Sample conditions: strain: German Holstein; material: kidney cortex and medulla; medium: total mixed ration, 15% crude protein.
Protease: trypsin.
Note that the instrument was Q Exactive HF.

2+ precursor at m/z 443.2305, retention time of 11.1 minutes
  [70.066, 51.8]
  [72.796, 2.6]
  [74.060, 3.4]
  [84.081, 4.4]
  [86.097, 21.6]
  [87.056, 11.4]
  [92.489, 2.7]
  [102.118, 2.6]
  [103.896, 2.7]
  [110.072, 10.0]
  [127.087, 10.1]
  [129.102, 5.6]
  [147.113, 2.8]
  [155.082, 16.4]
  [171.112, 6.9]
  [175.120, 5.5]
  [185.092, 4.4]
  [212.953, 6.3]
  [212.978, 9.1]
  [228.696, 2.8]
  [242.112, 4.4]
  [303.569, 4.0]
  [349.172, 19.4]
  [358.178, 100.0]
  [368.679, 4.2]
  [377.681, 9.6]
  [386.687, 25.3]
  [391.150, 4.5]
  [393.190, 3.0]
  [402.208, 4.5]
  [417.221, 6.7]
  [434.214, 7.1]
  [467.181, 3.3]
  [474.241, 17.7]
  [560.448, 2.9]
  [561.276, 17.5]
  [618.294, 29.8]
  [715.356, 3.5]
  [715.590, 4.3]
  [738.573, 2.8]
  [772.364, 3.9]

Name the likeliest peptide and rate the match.
1. LGPGSGGGGAR (very strong)

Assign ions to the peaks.
- P immonium, 70.07
- L/I immonium, 86.10
- GP-CO internal, 127.09
- GP internal, 155.08
- b(2), 171.11
- y(1), 175.12
- PGS internal, 242.11
- y(9)-H2O²⁺, 349.17
- y(9)²⁺, 358.18
- y(10)-H2O²⁺, 377.68
- y(10)²⁺, 386.69
- y(5), 417.22
- y(6), 474.24
- y(7), 561.28
- y(8), 618.29
- y(9), 715.36
- y(10), 772.36